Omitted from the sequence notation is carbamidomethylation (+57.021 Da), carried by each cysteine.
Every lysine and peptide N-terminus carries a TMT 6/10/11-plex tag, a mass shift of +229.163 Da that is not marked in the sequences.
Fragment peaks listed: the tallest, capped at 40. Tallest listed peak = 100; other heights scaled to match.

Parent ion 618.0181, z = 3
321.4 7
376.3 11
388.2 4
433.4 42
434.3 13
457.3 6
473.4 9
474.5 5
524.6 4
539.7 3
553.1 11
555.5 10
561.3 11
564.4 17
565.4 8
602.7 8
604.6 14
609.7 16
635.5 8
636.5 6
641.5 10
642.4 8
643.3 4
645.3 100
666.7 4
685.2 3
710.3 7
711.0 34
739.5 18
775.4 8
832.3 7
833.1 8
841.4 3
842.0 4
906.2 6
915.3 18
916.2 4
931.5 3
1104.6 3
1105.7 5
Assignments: 376.3 y1 +K, 433.4 y2 +G, 564.4 y3 +M, 635.5 y4 +A, 602.7 y10^2, 1104.6 b9, 553.1 b9^2, 609.7 b10^2 +L, 645.3 b11^2 +A, 931.5 b7-17, 434.3 y2+i, 565.4 y3+i
Plausible peptides:
1. LGFTQGDVGLAMGK | 99%
Modifications: only the fixed ones | Elemental formula: C77[13C]8H140N18[15N]2O23S | Calculated mass: 1851.0330 Da | Cleavages seen: 6 of 13 | Measured neutral mass: 1851.032 Da | Order taken from the database: L1-T4, Q5-G9

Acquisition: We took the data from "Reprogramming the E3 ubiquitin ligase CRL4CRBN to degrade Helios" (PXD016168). Organism(s): Homo sapiens. Conditions of this sample: run type: fraction series; strain: Jurkat; material: cells; health: T-cell acute lymphoblastic leukemia cell line; time: 4 hours; tmt channels: vehicle (DMSO) x3, ALV1 1 µM, ALV2 1 µM; fraction: 22. Enzymatic digestion was performed using trypsin. The mass spectrometer used was Orbitrap Fusion Lumos, with CID as the fragmentation method. The fragment scans are low resolution (about ±0.5 m/z).